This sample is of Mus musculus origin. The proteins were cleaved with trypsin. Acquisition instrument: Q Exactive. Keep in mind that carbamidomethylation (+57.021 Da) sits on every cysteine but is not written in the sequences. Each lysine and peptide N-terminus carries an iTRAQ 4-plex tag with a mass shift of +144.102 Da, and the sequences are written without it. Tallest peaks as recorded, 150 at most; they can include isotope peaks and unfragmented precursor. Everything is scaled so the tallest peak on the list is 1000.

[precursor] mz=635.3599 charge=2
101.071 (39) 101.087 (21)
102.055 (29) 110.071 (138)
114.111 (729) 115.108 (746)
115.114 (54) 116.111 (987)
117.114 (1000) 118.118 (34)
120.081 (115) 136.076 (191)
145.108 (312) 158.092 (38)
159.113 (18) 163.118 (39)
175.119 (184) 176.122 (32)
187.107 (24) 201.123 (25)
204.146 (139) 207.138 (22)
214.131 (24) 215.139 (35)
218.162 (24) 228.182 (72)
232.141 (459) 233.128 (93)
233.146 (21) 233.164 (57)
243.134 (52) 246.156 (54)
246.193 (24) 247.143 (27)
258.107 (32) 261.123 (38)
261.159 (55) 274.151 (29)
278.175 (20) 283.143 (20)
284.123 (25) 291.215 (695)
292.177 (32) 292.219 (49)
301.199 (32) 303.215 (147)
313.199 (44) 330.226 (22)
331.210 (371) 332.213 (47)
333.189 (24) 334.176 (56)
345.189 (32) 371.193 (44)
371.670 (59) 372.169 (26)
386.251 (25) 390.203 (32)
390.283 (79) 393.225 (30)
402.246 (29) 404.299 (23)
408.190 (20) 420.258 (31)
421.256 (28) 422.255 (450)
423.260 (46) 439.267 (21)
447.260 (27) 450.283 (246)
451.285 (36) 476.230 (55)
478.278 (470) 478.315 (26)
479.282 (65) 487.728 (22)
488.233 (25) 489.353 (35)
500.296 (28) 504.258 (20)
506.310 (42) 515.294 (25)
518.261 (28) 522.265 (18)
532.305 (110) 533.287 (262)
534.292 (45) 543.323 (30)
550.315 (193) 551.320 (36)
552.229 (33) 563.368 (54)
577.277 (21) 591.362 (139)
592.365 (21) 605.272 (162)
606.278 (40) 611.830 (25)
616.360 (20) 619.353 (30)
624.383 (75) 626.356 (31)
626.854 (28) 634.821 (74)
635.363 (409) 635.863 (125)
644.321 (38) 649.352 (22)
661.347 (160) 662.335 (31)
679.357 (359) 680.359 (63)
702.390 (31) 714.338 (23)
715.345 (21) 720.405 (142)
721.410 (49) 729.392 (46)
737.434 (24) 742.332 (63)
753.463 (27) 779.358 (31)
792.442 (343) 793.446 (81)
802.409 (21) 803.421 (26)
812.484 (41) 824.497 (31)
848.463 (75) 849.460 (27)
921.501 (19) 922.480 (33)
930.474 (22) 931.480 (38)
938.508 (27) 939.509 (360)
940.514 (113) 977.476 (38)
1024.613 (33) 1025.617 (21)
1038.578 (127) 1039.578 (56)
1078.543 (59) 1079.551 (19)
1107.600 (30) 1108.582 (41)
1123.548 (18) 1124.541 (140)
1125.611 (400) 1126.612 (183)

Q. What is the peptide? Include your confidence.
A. SVFLEQMK (0.99)

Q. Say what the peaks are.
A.
- 101.071: imm. Q
- 102.055: imm. E
- 114.111: reporter ion
- 115.108: reporter ion
- 115.114: reporter ion
- 116.111: reporter ion
- 117.114: reporter ion
- 118.118: reporter ion iso1
- 120.081: imm. F
- 145.108: whole tag
- 204.146: a1
- 215.139: LE-CO internal
- 232.141: b1
- 233.146: b1 iso1
- 233.164: FL-CO internal
- 243.134: LE internal
- 247.143: VF internal
- 258.107: EQ internal
- 261.159: FL internal
- 291.215: y1
- 292.219: y1 iso1
- 303.215: a2
- 313.199: b2-H2O
- 331.210: b2
- 332.213: b2 iso1
- 371.193: LEQ internal
- 390.203: FLE internal
- 422.255: y2
- 423.260: y2 iso1
- 450.283: a3
- 451.285: a3 iso1
- 478.278: b3
- 479.282: b3 iso1
- 518.261: FLEQ internal
- 532.305: y3-H2O
- 533.287: y3-NH3
- 534.292: y3-NH3 iso1
- 550.315: y3
- 551.320: y3 iso1
- 563.368: a4
- 591.362: b4
- 592.365: b4 iso1
- 626.356: prec-H2O++
- 626.854: prec-H2O++ iso1
- 635.363: prec++
- 635.863: prec++ iso1
- 661.347: y4-H2O
- 662.335: y4-NH3
- 679.357: y4
- 680.359: y4 iso1
- 702.390: b5-H2O
- 720.405: b5
- 721.410: b5 iso1
- 792.442: y5
- 793.446: y5 iso1
- 848.463: b6
- 849.460: b6 iso1
- 921.501: y6-H2O
- 922.480: y6-NH3
- 939.509: y6
- 940.514: y6 iso1
- 1038.578: y7
- 1039.578: y7 iso1

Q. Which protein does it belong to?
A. eIF5-mimic protein 2 (Bzw1, Q9CQC6), residues 391 to 398.

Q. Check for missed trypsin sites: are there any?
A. It has none.